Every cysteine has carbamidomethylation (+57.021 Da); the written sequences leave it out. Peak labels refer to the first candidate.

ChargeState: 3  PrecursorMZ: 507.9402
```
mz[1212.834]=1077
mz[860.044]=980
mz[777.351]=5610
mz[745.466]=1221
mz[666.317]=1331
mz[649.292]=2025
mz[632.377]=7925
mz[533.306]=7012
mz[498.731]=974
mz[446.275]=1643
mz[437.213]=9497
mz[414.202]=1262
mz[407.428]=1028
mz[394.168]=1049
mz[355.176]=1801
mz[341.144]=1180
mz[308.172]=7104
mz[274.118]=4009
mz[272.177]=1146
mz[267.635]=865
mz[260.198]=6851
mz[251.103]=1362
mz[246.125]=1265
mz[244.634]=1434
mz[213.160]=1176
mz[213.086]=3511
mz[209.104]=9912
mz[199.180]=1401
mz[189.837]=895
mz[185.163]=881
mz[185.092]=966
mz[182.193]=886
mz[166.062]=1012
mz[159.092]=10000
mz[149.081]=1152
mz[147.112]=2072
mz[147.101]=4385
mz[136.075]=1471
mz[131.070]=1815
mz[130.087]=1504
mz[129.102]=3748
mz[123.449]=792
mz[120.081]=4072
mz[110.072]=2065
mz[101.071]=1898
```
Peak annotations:
- y1+ +K, 147.112
- y2+ +L, 260.198
- y3+ +W, 446.275
- y4+ +S, 533.306
- y5+ +V, 632.377
- y6+ +I, 745.466
- b2+ +AH, 209.104
- b3+ +V, 308.172
- b4+ +E, 437.213
- b5++ +P, 267.635
- b6+ +D, 649.292
- b7+ +Q, 777.351
- y1-H2O+, 129.102
- y1-NH3+, 130.087
- int. PD-CO, 185.092
- int. IV-CO, 185.163
- int. PD, 213.086
- int. IV, 213.160
- int. SW-CO, 246.125
- int. SW, 274.118
- int. PDQ, 341.144
- immonium Q, 101.071
- immonium H, 110.072
- immonium W, 159.092
Best match: AHVEPDQIVSWLK
Probability: 99%
Mods: none | Molecular formula: C70H108N18O20 | Calculated mass: 1520.7987 Da | Error: +0.0 ppm | Cleavages seen: 11 of 12 | Precursor neutral mass: 1520.799 Da | Order taken from the database: A1-H2

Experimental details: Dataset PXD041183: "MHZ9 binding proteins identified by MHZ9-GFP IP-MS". Taxon: Oryza sativa. The protein sample was treated with trypsin for digestion. Acquired on Q Exactive.